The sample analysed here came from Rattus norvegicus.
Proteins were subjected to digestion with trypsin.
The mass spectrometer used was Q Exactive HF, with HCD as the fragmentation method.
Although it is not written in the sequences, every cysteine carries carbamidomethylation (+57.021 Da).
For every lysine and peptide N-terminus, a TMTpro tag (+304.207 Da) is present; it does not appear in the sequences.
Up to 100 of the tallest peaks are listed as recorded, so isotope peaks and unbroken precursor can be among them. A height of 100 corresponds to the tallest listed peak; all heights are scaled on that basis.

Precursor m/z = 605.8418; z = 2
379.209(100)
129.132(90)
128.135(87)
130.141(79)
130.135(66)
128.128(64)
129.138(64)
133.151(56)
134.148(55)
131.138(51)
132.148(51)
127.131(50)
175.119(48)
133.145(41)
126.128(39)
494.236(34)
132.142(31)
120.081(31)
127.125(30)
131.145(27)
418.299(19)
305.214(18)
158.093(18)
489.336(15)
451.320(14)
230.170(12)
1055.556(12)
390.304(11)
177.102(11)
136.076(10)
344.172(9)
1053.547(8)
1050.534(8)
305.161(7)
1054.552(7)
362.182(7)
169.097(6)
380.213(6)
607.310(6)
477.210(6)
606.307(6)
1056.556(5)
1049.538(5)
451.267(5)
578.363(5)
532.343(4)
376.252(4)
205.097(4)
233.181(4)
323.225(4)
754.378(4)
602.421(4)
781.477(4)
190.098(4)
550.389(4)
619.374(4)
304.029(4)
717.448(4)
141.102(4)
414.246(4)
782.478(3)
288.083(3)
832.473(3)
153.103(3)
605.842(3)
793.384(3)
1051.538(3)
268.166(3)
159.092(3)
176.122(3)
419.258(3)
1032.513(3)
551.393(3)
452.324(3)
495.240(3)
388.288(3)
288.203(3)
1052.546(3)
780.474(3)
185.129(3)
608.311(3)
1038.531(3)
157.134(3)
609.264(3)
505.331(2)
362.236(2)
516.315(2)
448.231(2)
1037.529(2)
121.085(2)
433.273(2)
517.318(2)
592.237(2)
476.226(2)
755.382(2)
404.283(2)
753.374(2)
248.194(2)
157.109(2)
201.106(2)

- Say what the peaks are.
  y(1) at 175.119, y(3) at 379.209, y(4) at 494.236, y(5) at 609.264, y(7) at 793.384, b(1) at 418.299, b(2) at 489.336, b(3) at 602.421, b(4) at 717.448, b(5) at 832.473, y(1)-H2O at 157.109, y(1)-NH3 at 158.093, y(2)-NH3 at 305.161, y(3)-NH3 at 362.182, y(4)-H2O at 476.226, y(4)-NH3 at 477.210, y(5)-NH3 at 592.237, a(1) at 390.304, p^2 at 605.842, int(AI-CO) at 157.134, int(GF-CO) at 177.102, int(AI) at 185.129, int(GF) at 205.097, int(DN(deam)G) at 288.083, imm(F) at 120.081, cleaved tag at 305.214, tag reporter at 126.128, tag reporter at 127.125, tag reporter at 127.131, tag reporter at 128.128, tag reporter at 128.135, tag reporter at 129.132, tag reporter at 129.138, tag reporter at 130.135, tag reporter at 130.141, tag reporter at 131.138, tag reporter at 131.145, tag reporter at 132.142, tag reporter at 132.148, tag reporter at 133.145, tag reporter at 133.151, tag reporter at 134.148, imm(F) 13C at 121.085, y(1) 13C at 176.122, y(3) 13C at 380.213, y(4) 13C at 495.240

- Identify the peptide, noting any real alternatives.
  IAIDN(deam)GFR (99%)

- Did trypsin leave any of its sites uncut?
  None present.

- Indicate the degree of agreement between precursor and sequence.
  Theory gives m/z 605.8412; the error is then +1.0 ppm.

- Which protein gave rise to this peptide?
  3-alpha-hydroxysteroid dehydrogenase (Akr1c9, P23457), residues 40 to 47.

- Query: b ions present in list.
  b1, b2, b3, b4 and b5.